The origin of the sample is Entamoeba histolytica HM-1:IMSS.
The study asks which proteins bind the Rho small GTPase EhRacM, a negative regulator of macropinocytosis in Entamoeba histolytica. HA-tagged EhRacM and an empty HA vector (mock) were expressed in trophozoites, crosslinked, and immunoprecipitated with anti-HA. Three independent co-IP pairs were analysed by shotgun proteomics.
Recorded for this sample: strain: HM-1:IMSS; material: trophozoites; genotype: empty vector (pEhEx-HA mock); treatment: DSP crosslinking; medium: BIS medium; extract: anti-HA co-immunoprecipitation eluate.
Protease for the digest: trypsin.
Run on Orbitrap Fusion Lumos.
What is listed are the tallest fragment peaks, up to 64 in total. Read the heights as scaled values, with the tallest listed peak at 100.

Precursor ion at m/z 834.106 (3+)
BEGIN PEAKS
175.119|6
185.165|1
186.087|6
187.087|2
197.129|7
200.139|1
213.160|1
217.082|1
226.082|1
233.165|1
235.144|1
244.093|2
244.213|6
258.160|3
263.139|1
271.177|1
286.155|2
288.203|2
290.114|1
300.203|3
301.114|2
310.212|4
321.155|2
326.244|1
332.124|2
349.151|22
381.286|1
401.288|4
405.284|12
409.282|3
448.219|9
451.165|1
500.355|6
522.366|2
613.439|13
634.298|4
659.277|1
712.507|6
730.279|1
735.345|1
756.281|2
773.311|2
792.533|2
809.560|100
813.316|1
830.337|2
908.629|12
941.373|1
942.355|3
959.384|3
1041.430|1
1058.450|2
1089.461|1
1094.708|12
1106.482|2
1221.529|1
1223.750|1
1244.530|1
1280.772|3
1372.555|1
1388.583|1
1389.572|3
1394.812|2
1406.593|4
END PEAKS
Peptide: NAYVWTQNENGEWVPVLVLLR (prob. 0.99)
Modified residues: none
Monoisotopic mass: 2499.2910 Da
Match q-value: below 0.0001
Observed mass: 2499.296 Da
Order not shown by the fragments: N1-A2, Q7-E9
Fragment assignments:
y1 175.119
int VL-CO 185.165
b2 186.087
int VP 197.129
int VL 213.160
int NE-H2O 226.082
int YV-CO 235.144
int NE 244.093
int VW-CO 258.160
int YV 263.139
y2-NH3 271.177
int VW 286.155
y2 288.203
int ENG 301.114
int PVL 310.212
a3 321.155
int LVL 326.244
b3-NH3 332.124
b3 349.151
y3 401.288
y7^2 405.284
int VPVL 409.282
b4 448.219
y4 500.355
int PVLVL 522.366
y5 613.439
b5 634.298
y6 712.507
b6 735.345
y7-NH3 792.533
y7 809.560
y8 908.629
b9-NH3 1089.461
y9 1094.708
b9 1106.482
y10 1223.750
y11 1280.772
b12-H2O 1388.583
b12-NH3 1389.572
y12 1394.812
b12 1406.593